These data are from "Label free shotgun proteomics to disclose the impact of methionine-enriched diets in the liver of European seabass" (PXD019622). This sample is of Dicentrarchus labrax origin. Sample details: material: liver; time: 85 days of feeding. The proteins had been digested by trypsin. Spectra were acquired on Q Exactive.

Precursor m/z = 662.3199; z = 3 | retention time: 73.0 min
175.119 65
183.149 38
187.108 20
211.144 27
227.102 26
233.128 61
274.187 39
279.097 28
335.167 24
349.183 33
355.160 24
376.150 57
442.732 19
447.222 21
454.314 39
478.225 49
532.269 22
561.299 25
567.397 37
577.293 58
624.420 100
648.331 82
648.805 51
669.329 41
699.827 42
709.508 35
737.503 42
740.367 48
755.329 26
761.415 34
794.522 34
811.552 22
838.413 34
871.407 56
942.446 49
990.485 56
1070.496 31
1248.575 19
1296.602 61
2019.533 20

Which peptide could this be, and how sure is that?
* LPYDVTPEQAMAHEEVR (confidence 0.99)

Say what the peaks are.
175.119 [y1], 274.187 [y2], 532.269 [y4], 669.329 [y5], 335.167 [y5++], 740.367 [y6], 871.407 [y7], 942.446 [y8], 1070.496 [y9], 1296.602 [y11], 648.805 [y11++], 211.144 [b2], 183.149 [a2], 355.160 [internal PEQ], 376.150 [internal PYD]
Apparently also in the isolation window: RVVVIGIGNSGGDIAVESSR (3+), giving 349.183 [y3], 454.314 [b4], 478.225 [y4], 567.397 [b5], 577.293 [y5], 624.420 [b6], 648.331 [y6], 737.503 [b7], 761.415 [y7], 794.522 [b8], 990.485 [y10], 1248.575 [y13]